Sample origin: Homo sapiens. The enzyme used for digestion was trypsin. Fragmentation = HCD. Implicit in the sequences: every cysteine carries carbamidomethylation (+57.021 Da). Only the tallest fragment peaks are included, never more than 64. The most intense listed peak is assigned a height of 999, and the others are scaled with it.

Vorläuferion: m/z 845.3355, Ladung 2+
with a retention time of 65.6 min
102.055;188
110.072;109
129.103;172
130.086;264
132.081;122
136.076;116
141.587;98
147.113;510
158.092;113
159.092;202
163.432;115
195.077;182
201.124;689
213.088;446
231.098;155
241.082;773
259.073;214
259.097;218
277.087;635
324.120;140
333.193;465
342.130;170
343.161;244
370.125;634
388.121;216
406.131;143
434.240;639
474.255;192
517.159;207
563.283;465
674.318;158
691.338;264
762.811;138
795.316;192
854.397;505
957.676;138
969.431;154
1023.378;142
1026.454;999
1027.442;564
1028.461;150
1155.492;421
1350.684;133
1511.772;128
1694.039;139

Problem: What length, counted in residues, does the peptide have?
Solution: Its length is 13 residues.

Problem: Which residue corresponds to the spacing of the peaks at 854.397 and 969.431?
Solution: The two peaks differ by 115.034; this matches aspartate (D), residue mass 115.027.

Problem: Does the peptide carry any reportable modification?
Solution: Yes, it has oxidation on M4.

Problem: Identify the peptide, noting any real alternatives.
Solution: EEEM[Oxidation]EGDYQETWK
Probability correct: 0.99

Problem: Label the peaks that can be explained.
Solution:
* 1026.454 = y8
* 241.082 = b2-H2O
* 434.240 = y3
* 277.087 = int. EM[Oxidation]
* 370.125 = b3-H2O
* 147.113 = y1
* 854.397 = y6
* 333.193 = y2
* 563.283 = y4
* 1155.492 = y9
* 691.338 = y5
* 130.086 = y1-NH3
* 388.121 = int. EEM[Oxidation]-H2O
* 259.073 = int. EM[Oxidation]-H2O
* 517.159 = b4-H2O
* 159.092 = imm(W)
* 102.055 = a1
* 129.103 = y1-H2O
* 674.318 = y5-NH3
* 231.098 = a2
* 969.431 = y7
* 406.131 = int. EEM[Oxidation]
* 136.076 = imm(Y)

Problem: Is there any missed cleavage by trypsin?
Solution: No missed cleavages.

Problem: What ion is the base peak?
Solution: The ion observed at m/z 1026.454 is y8. It represents the last 8 residues (GDYQETWK), charge 1+.

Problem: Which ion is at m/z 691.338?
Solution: The peak at m/z 691.338 is y5: the last 5 residues (QETWK), charge 1+.